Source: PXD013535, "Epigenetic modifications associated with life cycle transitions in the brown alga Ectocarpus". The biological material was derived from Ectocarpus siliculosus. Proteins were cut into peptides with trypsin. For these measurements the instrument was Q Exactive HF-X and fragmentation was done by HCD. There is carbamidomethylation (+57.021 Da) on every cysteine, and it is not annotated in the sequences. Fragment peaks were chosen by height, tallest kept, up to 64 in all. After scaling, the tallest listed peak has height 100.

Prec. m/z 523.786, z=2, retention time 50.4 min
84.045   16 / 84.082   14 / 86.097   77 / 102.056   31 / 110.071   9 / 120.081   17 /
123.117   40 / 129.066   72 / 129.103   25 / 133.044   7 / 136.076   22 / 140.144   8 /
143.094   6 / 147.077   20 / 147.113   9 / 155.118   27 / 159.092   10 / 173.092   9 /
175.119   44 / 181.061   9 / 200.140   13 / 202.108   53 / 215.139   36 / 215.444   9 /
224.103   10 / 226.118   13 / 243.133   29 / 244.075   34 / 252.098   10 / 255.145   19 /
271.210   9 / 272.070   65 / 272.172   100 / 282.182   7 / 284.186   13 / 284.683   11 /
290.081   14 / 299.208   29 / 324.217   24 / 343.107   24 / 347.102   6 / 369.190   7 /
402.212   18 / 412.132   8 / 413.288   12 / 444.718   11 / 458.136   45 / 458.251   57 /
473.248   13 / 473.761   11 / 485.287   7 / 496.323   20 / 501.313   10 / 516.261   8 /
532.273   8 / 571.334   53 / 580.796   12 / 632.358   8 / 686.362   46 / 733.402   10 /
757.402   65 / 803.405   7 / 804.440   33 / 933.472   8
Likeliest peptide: LEATMLNVR (99%)
Chemical formula: C44H79N13O14S; Calculated monoisotopic mass: 1045.5590 Da; Share of listed intensity explained: 20%; Bonds covered: 6 of 8; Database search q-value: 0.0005; Protein match: ND11 homolog, NADH dehydrogenase (Ubiquinone) subunit 11 (ND11, D8LJZ5); Residues: 268-276; Protein's organism: Ectocarpus siliculosus; Order not fixed by the main ion series: L6-V8
What each peak is: E-H2O immonium 84.045, L/I immonium 86.097, E immonium 102.056, y1 175.119, a2 215.139, b2 243.133, y4 501.313, y5 632.358, y6 733.402, y7 804.440, y8 933.472